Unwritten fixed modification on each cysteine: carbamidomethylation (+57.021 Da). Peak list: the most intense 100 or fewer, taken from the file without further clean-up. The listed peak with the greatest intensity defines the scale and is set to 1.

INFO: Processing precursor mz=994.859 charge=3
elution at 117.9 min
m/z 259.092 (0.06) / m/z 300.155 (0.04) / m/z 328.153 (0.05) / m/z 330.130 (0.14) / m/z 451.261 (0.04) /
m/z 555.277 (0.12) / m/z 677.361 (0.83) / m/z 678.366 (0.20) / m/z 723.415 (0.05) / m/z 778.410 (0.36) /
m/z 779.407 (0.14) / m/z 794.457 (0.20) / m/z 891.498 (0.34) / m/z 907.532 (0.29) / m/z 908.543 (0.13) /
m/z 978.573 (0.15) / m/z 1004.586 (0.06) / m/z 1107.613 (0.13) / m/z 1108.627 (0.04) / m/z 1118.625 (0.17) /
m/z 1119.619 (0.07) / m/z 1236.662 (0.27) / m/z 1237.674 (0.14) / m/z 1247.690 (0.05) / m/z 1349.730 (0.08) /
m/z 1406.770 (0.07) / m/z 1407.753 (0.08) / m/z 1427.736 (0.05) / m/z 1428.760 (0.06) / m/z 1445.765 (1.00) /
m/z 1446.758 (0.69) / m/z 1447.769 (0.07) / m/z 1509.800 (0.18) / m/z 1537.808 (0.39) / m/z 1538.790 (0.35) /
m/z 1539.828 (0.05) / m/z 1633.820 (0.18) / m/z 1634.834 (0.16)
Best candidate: AARPVVEAIAEELGMPTENLLTPEYLR (confidence 0.99)
Share of listed intensity explained: 90%; Backbone bonds with an ion: 15 of 26; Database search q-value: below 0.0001; Measured neutral mass: 2981.555 Da
Annotation:
259.09 int EE
300.16 int VEA
328.15 int PTE
330.13 int AEE
451.26 y3
555.28 int PTENL
677.36 y5
678.37 y5 M+1
723.42 b7
778.41 y6
779.41 y6 M+1
794.46 b8
891.50 y7
907.53 b9
908.54 b9 M+1
978.57 b10
1004.59 y8
1107.61 b11
1118.63 y9
1119.62 y9 M+1
1236.66 b12
1237.67 b12 M+1
1349.73 b13
1406.77 b14
1427.74 y12-H2O
1428.76 y12-NH3
1445.77 y12
1446.76 y12 M+1
1447.77 y12 M+2
1537.81 b15
1633.82 y14
1634.83 y14 M+1

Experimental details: Derived from Microbacterium sp. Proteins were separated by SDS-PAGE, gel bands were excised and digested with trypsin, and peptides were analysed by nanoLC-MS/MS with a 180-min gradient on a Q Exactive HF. Recorded for this sample: strain: HG3. Proteolytic enzyme: trypsin. Instrument used: Q Exactive HF.